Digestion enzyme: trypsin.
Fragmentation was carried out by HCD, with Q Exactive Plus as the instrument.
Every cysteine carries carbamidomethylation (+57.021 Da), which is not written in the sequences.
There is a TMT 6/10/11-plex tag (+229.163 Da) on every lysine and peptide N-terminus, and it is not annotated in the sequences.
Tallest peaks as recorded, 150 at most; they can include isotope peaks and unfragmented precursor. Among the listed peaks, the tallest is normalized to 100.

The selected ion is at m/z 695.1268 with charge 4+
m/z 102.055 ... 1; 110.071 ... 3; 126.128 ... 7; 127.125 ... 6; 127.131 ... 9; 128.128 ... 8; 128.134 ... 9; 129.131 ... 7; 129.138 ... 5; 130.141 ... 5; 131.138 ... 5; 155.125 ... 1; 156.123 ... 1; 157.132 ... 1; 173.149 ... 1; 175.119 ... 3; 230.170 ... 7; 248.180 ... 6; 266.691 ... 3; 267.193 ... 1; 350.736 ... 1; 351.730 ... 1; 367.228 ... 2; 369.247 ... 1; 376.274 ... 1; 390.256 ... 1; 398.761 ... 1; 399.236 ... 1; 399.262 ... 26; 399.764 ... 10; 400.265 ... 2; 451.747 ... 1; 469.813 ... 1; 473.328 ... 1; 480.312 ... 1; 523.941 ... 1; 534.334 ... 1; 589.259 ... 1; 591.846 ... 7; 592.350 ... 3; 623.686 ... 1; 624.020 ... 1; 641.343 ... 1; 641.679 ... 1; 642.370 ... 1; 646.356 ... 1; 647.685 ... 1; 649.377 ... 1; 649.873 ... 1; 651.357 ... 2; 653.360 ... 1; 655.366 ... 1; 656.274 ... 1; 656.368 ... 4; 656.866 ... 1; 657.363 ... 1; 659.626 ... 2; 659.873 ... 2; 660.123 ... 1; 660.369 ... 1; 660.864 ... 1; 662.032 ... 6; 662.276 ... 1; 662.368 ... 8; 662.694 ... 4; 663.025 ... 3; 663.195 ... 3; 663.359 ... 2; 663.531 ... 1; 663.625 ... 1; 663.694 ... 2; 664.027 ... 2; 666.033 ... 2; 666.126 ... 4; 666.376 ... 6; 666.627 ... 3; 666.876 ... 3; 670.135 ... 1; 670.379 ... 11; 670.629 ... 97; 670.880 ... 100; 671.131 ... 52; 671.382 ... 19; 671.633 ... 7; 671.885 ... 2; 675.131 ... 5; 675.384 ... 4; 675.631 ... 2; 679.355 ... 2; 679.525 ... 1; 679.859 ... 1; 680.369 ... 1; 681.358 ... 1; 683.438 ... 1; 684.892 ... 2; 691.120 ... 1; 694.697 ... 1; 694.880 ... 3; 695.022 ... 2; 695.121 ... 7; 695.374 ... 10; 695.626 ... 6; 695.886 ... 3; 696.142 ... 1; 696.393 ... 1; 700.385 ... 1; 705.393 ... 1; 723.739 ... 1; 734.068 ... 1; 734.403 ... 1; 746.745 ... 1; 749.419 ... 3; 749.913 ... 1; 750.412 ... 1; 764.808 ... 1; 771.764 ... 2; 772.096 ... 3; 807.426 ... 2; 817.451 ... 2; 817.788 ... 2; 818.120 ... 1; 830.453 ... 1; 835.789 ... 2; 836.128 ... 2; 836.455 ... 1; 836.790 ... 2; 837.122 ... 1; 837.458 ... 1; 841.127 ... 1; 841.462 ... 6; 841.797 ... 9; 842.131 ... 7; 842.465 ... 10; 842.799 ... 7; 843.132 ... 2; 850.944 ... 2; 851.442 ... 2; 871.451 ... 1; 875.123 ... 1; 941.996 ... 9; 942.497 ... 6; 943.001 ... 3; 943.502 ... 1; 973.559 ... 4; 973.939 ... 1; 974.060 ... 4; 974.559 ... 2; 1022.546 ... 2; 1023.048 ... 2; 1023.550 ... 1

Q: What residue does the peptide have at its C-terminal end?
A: That is arginine (R).

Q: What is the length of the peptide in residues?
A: The peptide is 19 residues long.

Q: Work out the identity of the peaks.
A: 175.119: y1, 266.691: y2++, 350.736: y4++, 399.262: y5++, 367.228: b1, 480.312: b2, 469.813: b4++, 534.334: b5++, 591.846: b6++, 656.368: b7++, 807.426: b11++, 850.944: b12++, 683.438: y4-NH3, 649.377: y11-H3PO4++, 684.892: y12-H3PO4++, 749.419: y13-H3PO4++, 871.451: y15-H3PO4++, 941.996: b14-H3PO4++, 670.629: precursor-H3PO4++++, 695.121: precursor++++, 102.055: imm. E, 110.071: imm. H, 230.170: whole tag, 126.128: reporter, 127.125: reporter, 127.131: reporter, 128.128: reporter, 128.134: reporter, 129.131: reporter, 129.138: reporter, 130.141: reporter, 131.138: reporter, 267.193: y2++ 13C, 399.764: y5++ 13C, 400.265: y5++ 13C2, 592.350: b6++ 13C, 649.873: y11-H3PO4++ 13C, 656.866: b7++ 13C, 657.363: b7++ 13C2, 670.880: precursor-H3PO4++++ 13C, 671.131: precursor-H3PO4++++ 13C2, 671.382: precursor-H3PO4++++ 13C3, 695.374: precursor++++ 13C, 695.626: precursor++++ 13C2, 749.913: y13-H3PO4++ 13C, 750.412: y13-H3PO4++ 13C2, 851.442: b12++ 13C, 942.497: b14-H3PO4++ 13C, 943.001: b14-H3PO4++ 13C2, 943.502: b14-H3PO4++ 13C3

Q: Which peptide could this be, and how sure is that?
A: HLTKEDEASSGSLS(ph)PPAKR
Confidence in the match: 95%

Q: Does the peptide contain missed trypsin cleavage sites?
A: 2 in total, after K4 and K18.

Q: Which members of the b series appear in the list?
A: b1, b2, b4, b5, b6, b7, b11 and b12.

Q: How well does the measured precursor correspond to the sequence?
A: We calculate m/z 695.1255, so the error is +1.9 ppm.